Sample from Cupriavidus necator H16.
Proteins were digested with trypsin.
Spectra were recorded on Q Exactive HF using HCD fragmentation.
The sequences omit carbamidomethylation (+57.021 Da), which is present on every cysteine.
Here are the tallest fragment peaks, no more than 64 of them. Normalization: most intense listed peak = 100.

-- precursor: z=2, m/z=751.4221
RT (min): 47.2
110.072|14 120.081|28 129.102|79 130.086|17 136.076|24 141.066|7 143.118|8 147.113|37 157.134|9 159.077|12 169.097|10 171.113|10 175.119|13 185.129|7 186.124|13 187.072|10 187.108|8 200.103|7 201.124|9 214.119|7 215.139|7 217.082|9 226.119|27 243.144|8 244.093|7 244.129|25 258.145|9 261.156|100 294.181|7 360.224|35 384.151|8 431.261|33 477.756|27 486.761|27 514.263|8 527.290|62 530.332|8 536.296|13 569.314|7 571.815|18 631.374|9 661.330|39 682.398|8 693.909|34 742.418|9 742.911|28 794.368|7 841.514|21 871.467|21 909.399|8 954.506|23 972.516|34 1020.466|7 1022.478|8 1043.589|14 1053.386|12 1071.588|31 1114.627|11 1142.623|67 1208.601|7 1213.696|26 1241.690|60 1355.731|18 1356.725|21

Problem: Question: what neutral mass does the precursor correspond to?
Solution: By the relation M = (m/z − 1.00728) × 2, M is 1500.830 Da.

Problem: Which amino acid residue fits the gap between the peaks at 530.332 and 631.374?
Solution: Delta = 101.042; match: threonine (T) (residue mass 101.048).

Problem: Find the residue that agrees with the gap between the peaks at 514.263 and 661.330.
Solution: The distance between the peaks is 147.067, which fits the residue mass of phenylalanine (F), 147.068.

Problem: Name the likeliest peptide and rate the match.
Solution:
1. DRELFPLTVAVNK (prob. 99%)

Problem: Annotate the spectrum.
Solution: y2 (261.156), y1-H2O (129.102), b10 (1142.623), b9-H2O 2+ (527.290), b11 (1241.690), b5 (661.330), y1 (147.113), y3 (360.224), y12 2+ (693.909), b8 (972.516), y4 (431.261), b9 (1071.588), imm(F) (120.081), parent-NH3 2+ (742.911), b8 2+ (486.761), b8-H2O 2+ (477.756), a11 (1213.696), y2-NH3 (244.129), b8-H2O (954.506), b7 (871.467), y8 (841.514), b12 isotope (1356.725), b12 (1355.731), b10 2+ (571.815), y1-NH3 (130.086), a9 (1043.589), int(VN-CO) (186.124), b9 2+ (536.296), a10 (1114.627), int(VA) (171.113), int(TV) (201.124), parent-H2O 2+ (742.418), y6 (631.374), b3-NH3 (384.151), y5 (530.332), y2-H2O (243.144), int(VA-CO) (143.118), b4 (514.263), int(VN) (214.119), int(LT) (215.139)